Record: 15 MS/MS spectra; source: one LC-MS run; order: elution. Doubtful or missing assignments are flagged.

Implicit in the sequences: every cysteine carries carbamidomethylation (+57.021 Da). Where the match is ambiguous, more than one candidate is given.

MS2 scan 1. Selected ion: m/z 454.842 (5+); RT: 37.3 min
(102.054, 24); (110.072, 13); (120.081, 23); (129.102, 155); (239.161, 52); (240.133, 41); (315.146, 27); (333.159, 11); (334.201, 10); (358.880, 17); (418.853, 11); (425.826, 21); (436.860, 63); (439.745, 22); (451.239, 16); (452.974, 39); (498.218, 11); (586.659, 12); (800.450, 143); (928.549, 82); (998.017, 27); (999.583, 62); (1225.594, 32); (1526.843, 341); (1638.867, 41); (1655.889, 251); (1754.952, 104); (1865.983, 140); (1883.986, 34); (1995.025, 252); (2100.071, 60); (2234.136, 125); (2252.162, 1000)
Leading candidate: EKEEVEFRSHAKFAGPRPR
Certainty: 0.90
Next best: none in contention
Bond coverage: 7 of 18
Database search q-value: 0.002
Measured neutral mass: 2269.174 Da
Interpreted peaks: 102.054: a1, 110.072: Imm-H, 120.081: Imm-F, 240.133: b2-H2O, 451.239: prec-H2O^5+, 498.218: b4-H2O, 800.450: y7, 928.549: y8, 998.017: y17-H2O^2+, 999.583: y9, 1526.843: y13, 1638.867: y14-NH3, 1655.889: y14, 1754.952: y15, 1865.983: y16-H2O, 1883.986: y16, 1995.025: y17-H2O

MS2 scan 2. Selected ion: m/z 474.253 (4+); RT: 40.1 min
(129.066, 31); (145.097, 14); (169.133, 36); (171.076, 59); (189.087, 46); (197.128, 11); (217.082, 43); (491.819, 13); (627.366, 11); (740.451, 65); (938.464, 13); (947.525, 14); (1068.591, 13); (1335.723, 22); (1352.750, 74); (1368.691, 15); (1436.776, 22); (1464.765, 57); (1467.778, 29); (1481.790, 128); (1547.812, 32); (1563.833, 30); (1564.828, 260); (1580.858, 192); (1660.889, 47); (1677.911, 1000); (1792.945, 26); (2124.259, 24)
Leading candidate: TDPVEQRAQEAPRRQL
Certainty: 0.90
Next best: none in contention
Bond coverage: 7 of 15
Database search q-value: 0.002
Measured neutral mass: 1892.983 Da
Interpreted peaks: 169.133: internal-PV-CO, 189.087: a2, 197.128: internal-PV, 217.082: b2, 740.451: y6, 1068.591: y9, 1335.723: y11-NH3, 1352.750: y11, 1464.765: y12-NH3, 1481.790: y12, 1563.833: y13-NH3, 1580.858: y13, 1660.889: y14-NH3, 1677.911: y14, 1792.945: y15

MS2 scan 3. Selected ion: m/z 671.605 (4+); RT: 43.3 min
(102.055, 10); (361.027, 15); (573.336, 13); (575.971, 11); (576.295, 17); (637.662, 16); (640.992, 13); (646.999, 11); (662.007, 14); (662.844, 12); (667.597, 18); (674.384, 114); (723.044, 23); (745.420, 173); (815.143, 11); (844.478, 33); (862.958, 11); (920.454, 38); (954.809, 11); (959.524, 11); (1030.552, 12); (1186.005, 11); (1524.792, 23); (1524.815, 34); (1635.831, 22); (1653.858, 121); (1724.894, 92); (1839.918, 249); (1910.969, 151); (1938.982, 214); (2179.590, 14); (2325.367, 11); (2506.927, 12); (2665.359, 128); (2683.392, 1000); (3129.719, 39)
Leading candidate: LSEERRPSPKESKEADVATVRLGE
Certainty: 0.90
Next best: none in contention
Bond coverage: 7 of 23
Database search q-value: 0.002
Measured neutral mass: 2682.391 Da
Interpreted peaks: 102.055: Imm-E, 573.336: y5, 646.999: b17^3+, 674.384: y6, 745.420: y7, 862.958: b15^2+, 920.454: b16^2+, 959.524: y9, 1030.552: y10, 1524.815: b13, 1635.831: b14-H2O, 1653.858: b14, 1724.894: b15, 1839.918: b16, 1938.982: b17, 2683.392: prec

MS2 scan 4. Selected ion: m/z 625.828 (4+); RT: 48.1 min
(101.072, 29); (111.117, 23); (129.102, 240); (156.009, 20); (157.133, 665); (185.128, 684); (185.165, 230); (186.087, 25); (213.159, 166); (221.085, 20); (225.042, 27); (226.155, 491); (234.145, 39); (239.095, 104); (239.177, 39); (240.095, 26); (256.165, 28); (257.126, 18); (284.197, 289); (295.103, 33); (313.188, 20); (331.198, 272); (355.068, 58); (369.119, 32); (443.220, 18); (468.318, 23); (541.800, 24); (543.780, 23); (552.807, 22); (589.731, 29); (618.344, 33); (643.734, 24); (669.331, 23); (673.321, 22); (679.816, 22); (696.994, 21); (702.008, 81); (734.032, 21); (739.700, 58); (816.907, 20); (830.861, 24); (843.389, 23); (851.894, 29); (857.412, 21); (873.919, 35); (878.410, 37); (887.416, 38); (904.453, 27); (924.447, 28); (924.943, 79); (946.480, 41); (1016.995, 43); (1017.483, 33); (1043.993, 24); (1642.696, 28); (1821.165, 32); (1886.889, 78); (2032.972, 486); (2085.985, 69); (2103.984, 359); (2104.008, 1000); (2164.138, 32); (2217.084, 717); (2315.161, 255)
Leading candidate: ALVLAGQSQGKEDKEAQESSLPKS
Certainty: 0.90
Next best: none in contention
Bond coverage: 10 of 23
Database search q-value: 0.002
Measured neutral mass: 2499.283 Da
Interpreted peaks: 101.072: Imm-Q, 157.133: a2, 185.128: b2, 185.165: internal-LV-CO, 186.087: internal-GQ, 213.159: internal-LV, 226.155: internal-PK, 234.145: y2, 257.126: internal-AGQ, 284.197: b3, 313.188: y3-H2O, 331.198: y3, 468.318: b5, 618.344: y6, 702.008: y20^3+, 739.700: y21^3+, 816.907: y15^2+, 924.447: y17^2+, 946.480: y9, 1016.995: y19^2+, 1043.993: y20-NH3^2+, 2032.972: y19, 2085.985: y20-H2O, 2104.008: y20, 2217.084: y21

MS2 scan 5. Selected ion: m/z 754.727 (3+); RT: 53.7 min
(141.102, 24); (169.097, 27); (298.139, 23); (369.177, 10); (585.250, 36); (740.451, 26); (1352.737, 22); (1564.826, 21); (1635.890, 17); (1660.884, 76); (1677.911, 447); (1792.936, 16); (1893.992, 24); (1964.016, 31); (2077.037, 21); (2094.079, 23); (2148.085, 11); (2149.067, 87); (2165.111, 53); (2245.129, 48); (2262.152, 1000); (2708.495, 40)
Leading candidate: PAEATDPVEQRAQEAPRRQL
Certainty: 0.90
Next best: none in contention
Bond coverage: 8 of 19
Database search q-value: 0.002
Measured neutral mass: 2261.159 Da
Interpreted peaks: 141.102: a2, 169.097: b2, 298.139: b3, 369.177: b4, 585.250: b6, 740.451: y6, 1352.737: y11, 1660.884: y14-NH3, 1677.911: y14, 1792.936: y15, 1893.992: y16, 2077.037: y18-NH3, 2094.079: y18, 2148.085: y19-NH3, 2165.111: y19, 2262.152: prec

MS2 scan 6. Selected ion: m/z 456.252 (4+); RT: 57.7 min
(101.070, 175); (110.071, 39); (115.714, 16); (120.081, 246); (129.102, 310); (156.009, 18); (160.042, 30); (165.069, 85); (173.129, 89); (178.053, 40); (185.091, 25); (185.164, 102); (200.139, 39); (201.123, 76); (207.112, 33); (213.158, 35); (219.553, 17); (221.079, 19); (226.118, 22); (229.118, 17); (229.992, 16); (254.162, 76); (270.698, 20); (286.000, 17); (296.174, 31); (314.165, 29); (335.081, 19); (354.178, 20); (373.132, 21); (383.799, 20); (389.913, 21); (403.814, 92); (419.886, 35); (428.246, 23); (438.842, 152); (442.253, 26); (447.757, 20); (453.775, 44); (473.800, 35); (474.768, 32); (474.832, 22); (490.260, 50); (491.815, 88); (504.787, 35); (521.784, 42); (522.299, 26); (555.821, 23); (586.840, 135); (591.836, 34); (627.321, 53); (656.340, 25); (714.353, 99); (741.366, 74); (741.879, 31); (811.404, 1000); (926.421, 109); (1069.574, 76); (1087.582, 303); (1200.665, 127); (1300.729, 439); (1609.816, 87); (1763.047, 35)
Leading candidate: VLKNLQSLDPSHRISD
Certainty: 0.99
Next best: none in contention
Bond coverage: 8 of 15
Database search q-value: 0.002
Measured neutral mass: 1820.979 Da
Interpreted peaks: 101.070: Imm-Q, 110.071: Imm-H, 185.164: a2, 213.158: b2, 221.079: y2, 314.165: y5^2+, 490.260: y4, 627.321: y5, 714.353: y6, 741.366: y13^2+, 811.404: y7, 926.421: y8, 1609.816: y14

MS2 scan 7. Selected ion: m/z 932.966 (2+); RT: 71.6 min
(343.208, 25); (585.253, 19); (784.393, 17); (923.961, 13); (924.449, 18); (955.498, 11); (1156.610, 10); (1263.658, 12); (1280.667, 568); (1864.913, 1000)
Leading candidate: PAEATDPVEQRAQEAPR
Certainty: 0.90
Next best: none in contention
Bond coverage: 4 of 16
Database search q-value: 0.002
Measured neutral mass: 1863.917 Da
Interpreted peaks: 343.208: y3, 585.253: b6, 784.393: y14^2+, 923.961: prec-H2O^2+, 924.449: prec-NH3^2+, 955.498: y8, 1280.667: y11, 1864.913: prec

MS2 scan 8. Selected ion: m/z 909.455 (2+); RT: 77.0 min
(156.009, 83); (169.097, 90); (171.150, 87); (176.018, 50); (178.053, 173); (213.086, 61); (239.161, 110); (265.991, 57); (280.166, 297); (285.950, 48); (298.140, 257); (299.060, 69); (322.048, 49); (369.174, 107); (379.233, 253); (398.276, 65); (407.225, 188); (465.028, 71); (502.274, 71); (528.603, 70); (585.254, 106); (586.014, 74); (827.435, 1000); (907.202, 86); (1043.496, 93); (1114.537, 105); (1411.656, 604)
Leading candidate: (-17.03)-QPVVPAEATDPVEQRAQ
Certainty: 0.90
Next best: none in contention
Bond coverage: 5 of 16
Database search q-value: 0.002
Measured neutral mass: 1816.895 Da
Interpreted peaks: 169.097: internal-PA, 213.086: internal-DP, 280.166: a3, 369.174: internal-PAEA, 379.233: a4, 407.225: b4, 502.274: y4, 827.435: y7, 1043.496: y9, 1114.537: y10, 1411.656: y13

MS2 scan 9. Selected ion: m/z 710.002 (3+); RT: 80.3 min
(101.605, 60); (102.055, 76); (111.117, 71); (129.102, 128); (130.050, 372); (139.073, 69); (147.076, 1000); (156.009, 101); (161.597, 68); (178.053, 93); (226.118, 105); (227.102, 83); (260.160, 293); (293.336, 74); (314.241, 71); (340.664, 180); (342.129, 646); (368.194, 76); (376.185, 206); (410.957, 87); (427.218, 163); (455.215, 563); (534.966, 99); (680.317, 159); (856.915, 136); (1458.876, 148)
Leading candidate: PEDLPQAAEQDEM(+15.99)RLELQ
Certainty: 0.90
Next best: none in contention
Bond coverage: 6 of 17
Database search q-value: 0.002
Measured neutral mass: 2126.984 Da
Interpreted peaks: 102.055: Imm-E, 130.050: y1-NH3, 147.076: y1, 226.118: internal-PQ, 227.102: b2, 260.160: y2, 342.129: b3, 368.194: internal-PQAA, 427.218: a4, 455.215: b4, 680.317: b6

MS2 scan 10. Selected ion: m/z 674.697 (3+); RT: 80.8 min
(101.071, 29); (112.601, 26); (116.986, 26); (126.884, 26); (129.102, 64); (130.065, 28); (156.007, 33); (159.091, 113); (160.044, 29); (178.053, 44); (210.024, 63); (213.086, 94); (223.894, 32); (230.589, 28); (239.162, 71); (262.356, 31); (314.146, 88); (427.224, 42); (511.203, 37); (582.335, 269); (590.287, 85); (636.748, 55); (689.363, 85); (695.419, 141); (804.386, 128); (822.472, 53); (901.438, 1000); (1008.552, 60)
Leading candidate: ANQIPKVAWIPDVESRQA
Certainty: 0.90
Next best: none in contention
Bond coverage: 8 of 17
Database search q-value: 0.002
Measured neutral mass: 2021.069 Da
Interpreted peaks: 101.071: Imm-Q, 159.091: Imm-W, 213.086: internal-PD, 314.146: b3, 427.224: b4, 582.335: internal-PKVAW, 590.287: y5, 689.363: y6, 695.419: internal-PKVAWI, 804.386: y7, 822.472: b8, 901.438: y8, 1008.552: b9

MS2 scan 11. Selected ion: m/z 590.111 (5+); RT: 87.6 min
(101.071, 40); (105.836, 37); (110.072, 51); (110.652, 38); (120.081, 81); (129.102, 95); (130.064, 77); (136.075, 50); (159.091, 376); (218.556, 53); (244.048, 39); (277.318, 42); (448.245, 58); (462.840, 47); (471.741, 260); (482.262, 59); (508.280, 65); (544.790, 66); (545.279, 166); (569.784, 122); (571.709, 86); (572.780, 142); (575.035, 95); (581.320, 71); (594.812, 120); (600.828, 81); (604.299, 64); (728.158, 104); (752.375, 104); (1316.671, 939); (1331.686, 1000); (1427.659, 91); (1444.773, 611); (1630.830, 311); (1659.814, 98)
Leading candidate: LDSRRAQDFVQWLMNTKRNRNNIA
Certainty: 0.90
Next best: none in contention
Bond coverage: 7 of 23
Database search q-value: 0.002
Measured neutral mass: 2945.519 Da
Interpreted peaks: 101.071: Imm-Q, 120.081: Imm-F, 159.091: Imm-W, 471.741: b8^2+, 482.262: y12^3+, 545.279: b9^2+, 594.812: b10^2+, 600.828: y10^2+, 1316.671: b11, 1331.686: y11, 1444.773: y12, 1630.830: y13

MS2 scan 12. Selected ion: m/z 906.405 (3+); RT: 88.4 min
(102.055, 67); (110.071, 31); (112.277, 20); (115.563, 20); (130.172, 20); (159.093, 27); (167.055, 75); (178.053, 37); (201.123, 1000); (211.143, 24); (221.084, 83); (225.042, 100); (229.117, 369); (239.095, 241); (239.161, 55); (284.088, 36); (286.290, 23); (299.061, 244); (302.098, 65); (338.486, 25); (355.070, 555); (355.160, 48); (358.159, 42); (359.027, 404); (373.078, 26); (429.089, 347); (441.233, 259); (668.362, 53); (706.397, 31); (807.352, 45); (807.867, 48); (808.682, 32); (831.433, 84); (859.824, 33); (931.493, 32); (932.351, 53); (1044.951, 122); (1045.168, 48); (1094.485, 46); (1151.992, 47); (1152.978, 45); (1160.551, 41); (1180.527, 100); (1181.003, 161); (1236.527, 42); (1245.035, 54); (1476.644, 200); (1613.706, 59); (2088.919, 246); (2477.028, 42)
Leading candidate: DLEGDVSTTWHSNDDDVYRAPPID
Certainty: 0.90
Next best: none in contention
Bond coverage: 11 of 23
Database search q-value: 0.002
Measured neutral mass: 2716.193 Da
Interpreted peaks: 102.055: Imm-E, 110.071: Imm-H, 159.093: Imm-W, 201.123: a2, 211.143: internal-PI, 229.117: b2, 284.088: internal-EGD-H2O, 302.098: internal-EGD, 358.159: b3, 441.233: y4, 668.362: y6, 807.352: y14^2+, 831.433: y7, 1044.951: y18^2+, 1094.485: y19^2+, 1151.992: y20^2+, 1160.551: y10, 1180.527: y21^2+, 1236.527: y22-NH3^2+, 1245.035: y22^2+, 1476.644: y13, 1613.706: y14, 2088.919: y18

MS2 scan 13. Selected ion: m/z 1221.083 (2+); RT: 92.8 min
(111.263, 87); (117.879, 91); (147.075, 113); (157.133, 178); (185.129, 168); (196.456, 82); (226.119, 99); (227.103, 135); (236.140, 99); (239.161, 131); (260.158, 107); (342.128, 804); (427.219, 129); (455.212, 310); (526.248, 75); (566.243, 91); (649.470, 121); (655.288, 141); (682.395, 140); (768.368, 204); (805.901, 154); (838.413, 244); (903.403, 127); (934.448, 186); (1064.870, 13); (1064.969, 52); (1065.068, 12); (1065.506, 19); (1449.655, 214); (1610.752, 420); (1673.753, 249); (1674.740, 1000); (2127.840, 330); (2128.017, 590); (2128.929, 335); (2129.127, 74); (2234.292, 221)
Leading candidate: ALEPEDLPQAAEQDEM(+15.99)RLELQ
Certainty: 0.90
Next best: none in contention
Bond coverage: 7 of 20
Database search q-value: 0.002
Measured neutral mass: 2440.151 Da
Interpreted peaks: 147.075: y1, 157.133: a2, 185.129: b2, 260.158: y2, 342.128: internal-PED, 455.212: internal-PEDL, 655.288: b6, 768.368: b7, 934.448: y7, 1673.753: y14, 2128.017: y18

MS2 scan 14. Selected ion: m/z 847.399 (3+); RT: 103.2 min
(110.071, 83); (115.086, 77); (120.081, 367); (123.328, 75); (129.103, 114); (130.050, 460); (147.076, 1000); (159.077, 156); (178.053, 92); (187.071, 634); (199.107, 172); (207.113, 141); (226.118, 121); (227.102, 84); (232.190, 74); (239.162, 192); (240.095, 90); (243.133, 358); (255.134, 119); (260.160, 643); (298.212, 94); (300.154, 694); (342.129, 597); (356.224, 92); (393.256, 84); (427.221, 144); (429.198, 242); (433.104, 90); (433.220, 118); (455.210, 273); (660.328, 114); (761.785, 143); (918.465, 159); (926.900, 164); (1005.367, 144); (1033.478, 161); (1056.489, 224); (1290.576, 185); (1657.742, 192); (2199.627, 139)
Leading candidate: DALEPEDLPQAAEQDEMRLELQ
Certainty: 0.90
Next best: none in contention
Bond coverage: 8 of 21
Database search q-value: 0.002
Measured neutral mass: 2539.175 Da
Interpreted peaks: 130.050: y1-NH3, 147.076: y1, 159.077: a2, 187.071: b2, 199.107: internal-EP-CO, 226.118: internal-PQ, 227.102: internal-EP, 243.133: y2-NH3, 260.160: y2, 300.154: b3, 342.129: internal-PED, 429.198: b4, 455.210: internal-PEDL, 918.465: y7, 1033.478: y8, 1056.489: y18^2+, 1290.576: y10

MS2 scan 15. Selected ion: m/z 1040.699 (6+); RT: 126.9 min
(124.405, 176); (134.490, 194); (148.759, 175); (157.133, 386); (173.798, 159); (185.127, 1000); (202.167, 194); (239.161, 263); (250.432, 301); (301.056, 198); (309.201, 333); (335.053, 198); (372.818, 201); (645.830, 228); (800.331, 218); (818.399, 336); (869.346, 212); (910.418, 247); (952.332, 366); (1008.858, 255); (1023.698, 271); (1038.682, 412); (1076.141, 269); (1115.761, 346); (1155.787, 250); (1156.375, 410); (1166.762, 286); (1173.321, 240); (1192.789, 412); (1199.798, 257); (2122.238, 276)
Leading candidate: unidentified
Measured neutral mass: 6238.150 Da

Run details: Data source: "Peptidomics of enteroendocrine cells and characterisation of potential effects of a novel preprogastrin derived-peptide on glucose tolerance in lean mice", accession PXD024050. Species sampled: Mus musculus. No protease step here; the peptides were measured undigested. Mass spectrometer: Q Exactive.